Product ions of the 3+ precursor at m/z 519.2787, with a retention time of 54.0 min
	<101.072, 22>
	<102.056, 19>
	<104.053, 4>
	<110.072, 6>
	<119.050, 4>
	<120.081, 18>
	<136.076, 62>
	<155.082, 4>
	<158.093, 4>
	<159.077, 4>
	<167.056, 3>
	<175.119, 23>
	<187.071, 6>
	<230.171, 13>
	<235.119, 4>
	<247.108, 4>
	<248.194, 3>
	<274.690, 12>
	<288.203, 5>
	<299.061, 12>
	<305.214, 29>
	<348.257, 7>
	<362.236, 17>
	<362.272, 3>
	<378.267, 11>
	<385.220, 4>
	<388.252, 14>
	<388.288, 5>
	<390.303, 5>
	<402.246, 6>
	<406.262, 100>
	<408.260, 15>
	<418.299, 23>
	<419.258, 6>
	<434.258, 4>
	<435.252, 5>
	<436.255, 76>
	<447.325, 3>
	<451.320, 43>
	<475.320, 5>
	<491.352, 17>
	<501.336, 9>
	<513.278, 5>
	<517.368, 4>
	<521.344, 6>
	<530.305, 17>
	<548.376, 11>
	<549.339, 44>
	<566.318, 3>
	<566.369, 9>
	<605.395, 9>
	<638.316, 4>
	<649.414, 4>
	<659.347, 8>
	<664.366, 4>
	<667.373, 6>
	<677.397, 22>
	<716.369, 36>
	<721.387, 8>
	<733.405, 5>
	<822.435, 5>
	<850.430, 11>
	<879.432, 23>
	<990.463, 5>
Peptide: (tmtpro)-MLQYGEQNIR [confident, 99%]
PTMs: a TMTpro tag on the N-terminus; Elemental formula: C61[13C]7H111N17[15N]2O20S; Calculated mass: 1554.8149 Da; Precursor error: -0.4 ppm; Bond coverage: 9 of 9; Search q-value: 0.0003; Observed mass: 1554.814 Da
Matched peaks: 175.119 (y(1)), 288.203 (y(2)), 402.246 (y(3)), 530.305 (y(4)), 659.347 (y(5)), 716.369 (y(6)), 879.432 (y(7)), 436.255 (b(1)), 549.339 (b(2)), 677.397 (b(3)), 158.093 (y(1)-NH3), 385.220 (y(3)-NH3), 990.463 (y(8)-NH3), 408.260 (a(1)), 521.344 (a(2)), 513.278 (p-H2O^3+), 159.077 (internal GE-CO), 187.071 (internal GE), 101.072 (imm(Q)), 102.056 (imm(E)), 104.053 (imm(M)), 136.076 (imm(Y)), 305.214 (tag ion)

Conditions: The biological source of the sample is Arabidopsis thaliana. Nine-day-old seedlings were lysed in SDT buffer, digested with trypsin by FASP, and 100 µg peptides per sample were TMT-labelled. The pooled peptides were fractionated and analysed by LC-MS/MS on a Q Exactive HF. Cleavage enzyme: trypsin. Instrument = Q Exactive HF; fragmentation = HCD.